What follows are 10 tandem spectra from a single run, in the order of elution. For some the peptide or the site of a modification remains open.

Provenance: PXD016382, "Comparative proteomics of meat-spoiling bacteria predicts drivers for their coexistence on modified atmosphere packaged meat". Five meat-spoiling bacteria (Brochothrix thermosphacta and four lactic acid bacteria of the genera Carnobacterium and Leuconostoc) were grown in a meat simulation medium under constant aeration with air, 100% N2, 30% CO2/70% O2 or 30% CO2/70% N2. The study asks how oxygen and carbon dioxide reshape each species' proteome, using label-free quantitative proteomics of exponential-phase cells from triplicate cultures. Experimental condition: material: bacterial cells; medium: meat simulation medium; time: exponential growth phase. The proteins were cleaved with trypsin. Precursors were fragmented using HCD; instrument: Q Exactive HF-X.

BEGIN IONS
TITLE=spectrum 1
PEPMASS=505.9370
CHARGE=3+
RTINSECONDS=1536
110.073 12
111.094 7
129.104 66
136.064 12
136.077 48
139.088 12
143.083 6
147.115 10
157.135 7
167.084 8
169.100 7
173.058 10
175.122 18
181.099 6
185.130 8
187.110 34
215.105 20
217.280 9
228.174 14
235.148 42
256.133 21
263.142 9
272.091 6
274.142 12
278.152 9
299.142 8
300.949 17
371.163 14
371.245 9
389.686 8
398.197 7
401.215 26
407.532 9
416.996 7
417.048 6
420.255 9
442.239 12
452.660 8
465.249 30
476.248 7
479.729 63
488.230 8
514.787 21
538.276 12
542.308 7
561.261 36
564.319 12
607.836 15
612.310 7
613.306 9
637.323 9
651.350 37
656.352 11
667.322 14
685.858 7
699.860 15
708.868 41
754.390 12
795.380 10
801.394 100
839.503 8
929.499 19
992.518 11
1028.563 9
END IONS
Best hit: VS[Formyl]SSVVKPNNEATR, probability 0.75 / VSSS[Formyl]VVKPNNEATR, probability 0.05 / VSS[Formyl]SVVKPNNEATR, probability 0.05
Ions assigned, taking the likeliest candidate: 175.12 [y1]; 187.11 [a2]; 215.11 [b2]; 274.14 [a3]; 371.16 [b4-H2O]; 465.25 [y8(2+)]; 476.25 [y4]; 514.79 [y9(2+)]; 564.32 [y10(2+)]; 607.84 [y11(2+)]; 612.31 [b12-NH3(2+)]; 651.35 [y12(2+)]; 699.86 [y13-H2O(2+)]; 708.87 [y13(2+)]; 801.39 [y7]; 929.50 [y8]; 1028.56 [y9]

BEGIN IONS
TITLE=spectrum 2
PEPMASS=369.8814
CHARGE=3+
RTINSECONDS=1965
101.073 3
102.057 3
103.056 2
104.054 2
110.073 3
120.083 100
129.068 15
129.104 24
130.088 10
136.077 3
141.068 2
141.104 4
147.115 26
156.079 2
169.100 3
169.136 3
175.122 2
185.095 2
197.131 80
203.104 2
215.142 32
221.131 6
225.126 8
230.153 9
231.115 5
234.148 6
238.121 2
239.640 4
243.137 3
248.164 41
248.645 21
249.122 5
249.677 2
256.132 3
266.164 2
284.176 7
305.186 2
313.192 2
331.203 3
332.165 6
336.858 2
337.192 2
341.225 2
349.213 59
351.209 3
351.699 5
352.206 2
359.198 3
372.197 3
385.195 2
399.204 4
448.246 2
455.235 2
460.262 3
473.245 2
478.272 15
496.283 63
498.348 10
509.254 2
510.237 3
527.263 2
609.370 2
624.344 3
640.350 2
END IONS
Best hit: VPASILQN[Deamidated]HK, probability 0.99
Elemental formula: C49H82N14O15; Theoretical neutral mass: 1106.6084 Da; Precursor error: +12.6 ppm; Bond coverage: 7 of 9; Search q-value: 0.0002
Ions assigned: 101.07 [imm. Q]; 110.07 [imm. H]; 129.10 [y1-H2O]; 130.09 [y1-NH3]; 147.12 [y1]; 169.14 [a2]; 197.13 [b2]; 238.12 [PAS-H2O internal]; 256.13 [PAS internal]; 266.16 [y2-H2O]; 284.18 [y2]; 336.86 [y9(3+)]; 337.19 [b4-H2O]; 399.20 [y3]; 509.25 [y4-H2O]; 510.24 [y4-NH3]; 527.26 [y4]; 640.35 [y5]

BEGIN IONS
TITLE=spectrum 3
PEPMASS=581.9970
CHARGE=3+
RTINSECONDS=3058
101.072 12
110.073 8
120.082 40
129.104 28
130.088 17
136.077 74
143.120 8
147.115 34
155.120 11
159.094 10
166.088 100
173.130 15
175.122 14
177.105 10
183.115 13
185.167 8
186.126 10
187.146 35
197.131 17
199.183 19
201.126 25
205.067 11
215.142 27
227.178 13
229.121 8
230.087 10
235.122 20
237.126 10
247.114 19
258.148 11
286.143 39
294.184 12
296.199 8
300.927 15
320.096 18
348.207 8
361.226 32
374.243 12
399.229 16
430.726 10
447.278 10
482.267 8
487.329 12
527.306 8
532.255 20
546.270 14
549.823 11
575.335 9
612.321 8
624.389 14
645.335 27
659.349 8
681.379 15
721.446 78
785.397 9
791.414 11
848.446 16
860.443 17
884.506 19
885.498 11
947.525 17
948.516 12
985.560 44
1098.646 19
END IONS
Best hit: VM[Oxidation]GDLLITYPHLVQK at M+1, probability 0.99
Elemental formula: C80H131N19O22S; Theoretical neutral mass: 1741.9437 Da; Bond coverage: 10 of 14; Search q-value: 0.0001
Ions assigned: 101.07 [imm. Q]; 110.07 [imm. H]; 129.10 [y1-H2O]; 130.09 [y1-NH3]; 136.08 [imm. Y]; 147.12 [y1]; 183.12 [b2-CH4SO]; 247.11 [b2]; 258.15 [y2-NH3]; 286.14 [GDL internal]; 320.10 [M[Oxidation]GD internal]; 348.21 [PHL internal]; 361.23 [y6(2+)]; 374.24 [y3]; 399.23 [GDLL internal]; 447.28 [PHLV internal]; 487.33 [y4]; 532.26 [b5]; 549.82 [y9(2+)]; 575.34 [PHLVQ internal]; 624.39 [y5]; 645.34 [b6]; 721.45 [y6]; 884.51 [y7]; 985.56 [y8]; 1098.65 [y9]

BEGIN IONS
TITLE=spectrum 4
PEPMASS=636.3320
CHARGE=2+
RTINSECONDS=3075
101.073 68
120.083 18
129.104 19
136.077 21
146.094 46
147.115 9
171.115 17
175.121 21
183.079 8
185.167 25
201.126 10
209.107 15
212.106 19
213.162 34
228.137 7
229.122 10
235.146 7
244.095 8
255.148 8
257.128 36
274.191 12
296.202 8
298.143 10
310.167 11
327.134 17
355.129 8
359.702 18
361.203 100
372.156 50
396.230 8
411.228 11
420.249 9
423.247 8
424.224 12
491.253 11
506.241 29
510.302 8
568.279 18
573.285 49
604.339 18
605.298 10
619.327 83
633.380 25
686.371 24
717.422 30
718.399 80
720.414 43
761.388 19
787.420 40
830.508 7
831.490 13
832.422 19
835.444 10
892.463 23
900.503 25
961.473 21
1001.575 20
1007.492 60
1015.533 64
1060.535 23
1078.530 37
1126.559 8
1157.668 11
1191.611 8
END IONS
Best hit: [Carbamidomethyl]-AQDLTLPDWR, probability 0.70 / another sequence or form, probability 0.30
Ions assigned: 101.07 [a1]; 175.12 [y1]; 257.13 [b2]; 355.13 [b3-NH3]; 361.20 [y2]; 372.16 [b3]; 568.28 [b5-H2O]; 573.29 [y4]; 686.37 [y5]; 787.42 [y6]; 900.50 [y7]; 1015.53 [y8]; 1126.56 [y9-NH3]

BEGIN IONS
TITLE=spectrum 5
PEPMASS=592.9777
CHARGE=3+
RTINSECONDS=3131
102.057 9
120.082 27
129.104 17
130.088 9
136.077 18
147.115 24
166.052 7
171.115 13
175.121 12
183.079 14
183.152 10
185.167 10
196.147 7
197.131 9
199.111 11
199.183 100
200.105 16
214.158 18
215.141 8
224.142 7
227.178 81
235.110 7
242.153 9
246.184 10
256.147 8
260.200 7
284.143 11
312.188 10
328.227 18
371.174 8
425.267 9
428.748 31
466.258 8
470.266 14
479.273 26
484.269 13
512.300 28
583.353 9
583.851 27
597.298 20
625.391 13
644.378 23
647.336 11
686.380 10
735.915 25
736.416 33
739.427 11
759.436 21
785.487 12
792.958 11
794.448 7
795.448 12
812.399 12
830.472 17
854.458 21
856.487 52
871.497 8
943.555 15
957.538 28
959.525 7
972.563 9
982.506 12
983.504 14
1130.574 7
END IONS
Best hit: TPITAYFEN[Deamidated]NLSLHR, probability 0.90 / TPITAYFENN[Deamidated]LSLHR, probability 0.05
Elemental formula: C80H121N21O25; Theoretical neutral mass: 1775.8842 Da; Precursor error: +15.2 ppm; Bond coverage: 9 of 14; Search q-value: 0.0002
Ions assigned, taking the likeliest candidate: 102.06 [imm. E]; 120.08 [imm. F]; 136.08 [imm. Y]; 171.12 [a2]; 175.12 [y1]; 199.11 [b2]; 425.27 [y3]; 512.30 [y4]; 625.39 [y5]; 739.43 [y6]; 854.46 [y7]; 983.50 [y8]; 1130.57 [y9]

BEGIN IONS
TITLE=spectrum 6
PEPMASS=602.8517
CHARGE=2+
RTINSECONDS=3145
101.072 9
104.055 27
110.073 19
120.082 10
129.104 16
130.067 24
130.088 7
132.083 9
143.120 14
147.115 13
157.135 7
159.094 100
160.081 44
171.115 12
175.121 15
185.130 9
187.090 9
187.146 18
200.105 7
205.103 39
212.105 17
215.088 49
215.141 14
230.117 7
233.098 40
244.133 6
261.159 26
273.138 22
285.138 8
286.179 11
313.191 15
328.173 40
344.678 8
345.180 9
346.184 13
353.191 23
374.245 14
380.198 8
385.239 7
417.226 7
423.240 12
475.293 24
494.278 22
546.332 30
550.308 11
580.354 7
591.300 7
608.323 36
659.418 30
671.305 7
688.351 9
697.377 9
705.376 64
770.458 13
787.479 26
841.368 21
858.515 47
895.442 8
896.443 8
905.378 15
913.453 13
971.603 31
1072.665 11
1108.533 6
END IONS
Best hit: MTLAQLATLNK at M+1, probability 0.99
Elemental formula: C52H94N14O16S; Theoretical neutral mass: 1202.6693 Da; Bond coverage: 9 of 10; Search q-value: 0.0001
Ions assigned: 101.07 [imm. Q]; 104.06 [imm. M]; 129.10 [y1-H2O]; 130.09 [y1-NH3]; 147.12 [y1]; 205.10 [a2]; 215.09 [b2-H2O]; 233.10 [b2]; 244.13 [y2-NH3]; 261.16 [y2]; 286.18 [TLA internal]; 313.19 [LAQ internal]; 328.17 [b3-H2O]; 346.18 [b3]; 374.25 [y3]; 385.24 [y7-H2O(2+)]; 417.23 [b4]; 475.29 [y4]; 546.33 [y5]; 659.42 [y6]; 770.46 [y7-NH3]; 787.48 [y7]; 858.52 [y8]; 971.60 [y9]

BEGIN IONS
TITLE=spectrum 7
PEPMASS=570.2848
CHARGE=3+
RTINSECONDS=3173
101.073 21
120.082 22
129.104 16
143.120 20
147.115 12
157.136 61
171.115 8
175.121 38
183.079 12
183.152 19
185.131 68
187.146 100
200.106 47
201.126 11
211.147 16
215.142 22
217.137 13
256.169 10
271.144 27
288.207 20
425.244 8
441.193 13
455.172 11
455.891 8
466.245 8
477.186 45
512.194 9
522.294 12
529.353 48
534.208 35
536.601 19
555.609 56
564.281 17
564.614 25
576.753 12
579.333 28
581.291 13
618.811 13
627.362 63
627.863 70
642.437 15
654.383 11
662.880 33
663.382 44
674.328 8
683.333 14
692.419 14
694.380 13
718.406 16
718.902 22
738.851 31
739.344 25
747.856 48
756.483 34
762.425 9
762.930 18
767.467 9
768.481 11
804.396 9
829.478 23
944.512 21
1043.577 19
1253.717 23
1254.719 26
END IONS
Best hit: TLEEAQAGDNIGALLR + a calcium ion in place of two protons (+37.947 Da) (site open), probability 0.90
Ions assigned: 101.07 [imm. Q]; 175.12 [y1]; 187.15 [a2]; 215.14 [b2]; 271.14 [AQA internal]; 288.21 [y2]; 455.89 [y13(3+)]; 529.35 [y5]; 536.60 [y15(3+)]; 564.28 [parent-H2O(3+)]; 564.61 [parent-NH3(3+)]; 618.81 [y12(2+)]; 642.44 [y6]; 674.33 [y13-H2O(2+)]; 683.33 [y13(2+)]; 738.85 [y14-H2O(2+)]; 739.34 [y14-NH3(2+)]; 747.86 [y14(2+)]; 756.48 [y7]; 804.40 [y15(2+)]

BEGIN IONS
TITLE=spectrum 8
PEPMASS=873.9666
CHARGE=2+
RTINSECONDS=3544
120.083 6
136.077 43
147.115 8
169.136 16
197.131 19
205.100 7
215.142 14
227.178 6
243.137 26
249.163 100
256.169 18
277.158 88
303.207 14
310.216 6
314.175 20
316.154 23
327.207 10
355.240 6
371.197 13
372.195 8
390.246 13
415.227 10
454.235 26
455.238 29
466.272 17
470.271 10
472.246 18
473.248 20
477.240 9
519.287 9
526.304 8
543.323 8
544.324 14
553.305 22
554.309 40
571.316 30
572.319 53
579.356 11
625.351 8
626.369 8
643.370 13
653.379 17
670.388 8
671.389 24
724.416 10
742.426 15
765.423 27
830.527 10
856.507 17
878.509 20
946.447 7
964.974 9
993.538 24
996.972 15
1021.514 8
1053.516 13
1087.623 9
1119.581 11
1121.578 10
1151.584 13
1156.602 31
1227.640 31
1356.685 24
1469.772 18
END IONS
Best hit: YIIEAYDLGELYGVK at M+1, probability 0.99
Elemental formula: C83H124N16O25; Theoretical neutral mass: 1744.8924 Da; Bond coverage: 11 of 14; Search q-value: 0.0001
Ions assigned: 136.08 [imm. Y]; 147.12 [y1]; 215.14 [IE-CO internal]; 227.18 [II internal]; 243.14 [IE internal]; 249.16 [a2]; 277.16 [b2]; 303.21 [y3]; 314.18 [IEA internal]; 390.25 [b3]; 466.27 [y4]; 477.24 [IEAY internal]; 519.29 [b4]; 572.32 [b5-H2O]; 579.36 [y5]; 765.42 [y7]; 878.51 [y8]; 993.54 [y9]; 1156.60 [y10]; 1227.64 [y11]; 1356.69 [y12]; 1469.77 [y13]

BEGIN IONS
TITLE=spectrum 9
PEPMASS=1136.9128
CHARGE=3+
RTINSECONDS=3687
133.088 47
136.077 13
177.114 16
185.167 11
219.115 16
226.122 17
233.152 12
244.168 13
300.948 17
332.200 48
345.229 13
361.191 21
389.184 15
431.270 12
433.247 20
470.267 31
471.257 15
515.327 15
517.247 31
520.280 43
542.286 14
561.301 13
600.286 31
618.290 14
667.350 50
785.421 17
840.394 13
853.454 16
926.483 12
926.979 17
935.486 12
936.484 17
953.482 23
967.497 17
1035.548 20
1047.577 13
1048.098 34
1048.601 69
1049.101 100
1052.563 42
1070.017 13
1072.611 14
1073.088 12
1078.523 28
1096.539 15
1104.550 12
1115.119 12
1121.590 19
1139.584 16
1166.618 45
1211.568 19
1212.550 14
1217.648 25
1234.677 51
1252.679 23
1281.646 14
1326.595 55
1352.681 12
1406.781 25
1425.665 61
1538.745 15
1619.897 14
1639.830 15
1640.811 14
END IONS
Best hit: QANIHEFIVSLPAGYQTIVDDENSVFSTGQK at M+1, probability 0.98
Elemental formula: C151H231N39O51; Theoretical neutral mass: 3406.6681 Da; Bond coverage: 16 of 30; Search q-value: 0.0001
Ions assigned: 136.08 [imm. Y]; 226.12 [PAG internal]; 332.20 [y3]; 389.18 [PAGY internal]; 433.25 [y4]; 517.25 [PAGYQ internal]; 520.28 [y5]; 561.30 [b10-H2O(2+)]; 667.35 [y6]; 840.39 [b7]; 853.45 [y8]; 926.48 [b17-H2O(2+)]; 926.98 [b17-NH3(2+)]; 935.49 [b17(2+)]; 936.48 [b8-NH3]; 953.48 [b8]; 967.50 [y9]; 1035.55 [b9-NH3]; 1052.56 [b9]; 1070.02 [y20-NH3(2+)]; 1078.52 [y20(2+)]; 1096.54 [y10]; 1121.59 [b10-H2O]; 1139.58 [b10]; 1211.57 [y11]; 1234.68 [b11-H2O]; 1252.68 [b11]; 1326.60 [y12]; 1425.67 [y13]; 1538.75 [y14]

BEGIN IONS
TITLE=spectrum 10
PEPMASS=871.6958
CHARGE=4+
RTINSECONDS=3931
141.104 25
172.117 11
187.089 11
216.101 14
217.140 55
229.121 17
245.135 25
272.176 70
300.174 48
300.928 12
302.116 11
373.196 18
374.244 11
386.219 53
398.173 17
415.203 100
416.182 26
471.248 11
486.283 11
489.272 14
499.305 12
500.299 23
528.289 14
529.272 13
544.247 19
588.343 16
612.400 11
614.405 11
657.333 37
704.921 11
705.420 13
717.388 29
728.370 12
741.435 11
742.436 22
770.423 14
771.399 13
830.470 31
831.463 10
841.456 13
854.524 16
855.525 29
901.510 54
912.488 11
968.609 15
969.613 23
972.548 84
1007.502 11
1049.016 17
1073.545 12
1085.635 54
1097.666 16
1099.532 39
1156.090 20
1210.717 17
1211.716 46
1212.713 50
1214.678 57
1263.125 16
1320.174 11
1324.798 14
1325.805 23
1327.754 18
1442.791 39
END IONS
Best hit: MLSQSQGLIDVLTDTDFFDHKETLLSEFPR at M+1, probability 0.60 / another sequence or form, probability 0.40
Ions assigned: 217.14 [a2]; 245.14 [b2]; 272.18 [y2]; 1049.02 [y17(2+)]; 1073.55 [b10]; 1099.53 [y18(2+)]; 1156.09 [y19(2+)]; 1263.13 [y21(2+)]